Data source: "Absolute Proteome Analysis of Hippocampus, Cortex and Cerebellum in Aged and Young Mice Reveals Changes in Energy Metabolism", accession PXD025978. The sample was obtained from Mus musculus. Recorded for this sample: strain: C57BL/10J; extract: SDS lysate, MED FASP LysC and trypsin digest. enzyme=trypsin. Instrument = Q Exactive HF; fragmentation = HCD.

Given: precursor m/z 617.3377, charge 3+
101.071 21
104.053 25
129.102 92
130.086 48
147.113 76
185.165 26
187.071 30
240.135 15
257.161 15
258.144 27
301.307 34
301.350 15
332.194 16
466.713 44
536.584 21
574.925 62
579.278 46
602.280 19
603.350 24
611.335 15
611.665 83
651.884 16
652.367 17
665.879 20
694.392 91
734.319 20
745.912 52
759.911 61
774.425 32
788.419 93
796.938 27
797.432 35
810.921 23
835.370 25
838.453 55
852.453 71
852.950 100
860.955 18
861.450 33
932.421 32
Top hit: IVGRPRHQGVMVGMGQK
Confidence: medium
Annotated peaks:
101.071 21 immonium Q
104.053 25 immonium M
129.102 92 y1-H2O
130.086 48 y1-NH3
147.113 76 y1
185.165 26 a2
187.071 30 none
240.135 15 none
257.161 15 y2-H2O
258.144 27 y2-NH3
301.307 34 none
301.350 15 none
332.194 16 y3
466.713 44 none
536.584 21 none
574.925 62 none
579.278 46 none
602.280 19 none
603.350 24 none
611.335 15 precursor-H2O^3+
611.665 83 precursor-NH3^3+
651.884 16 none
652.367 17 none
665.879 20 b12^2+
694.392 91 b13^2+
734.319 20 none
745.912 52 none
759.911 61 b14^2+
774.425 32 none
788.419 93 b15^2+
796.938 27 none
797.432 35 none
810.921 23 y15-NH3^2+
835.370 25 none
838.453 55 none
852.453 71 b16^2+
852.950 100 b16^2+ 13C
860.955 18 none
861.450 33 none
932.421 32 none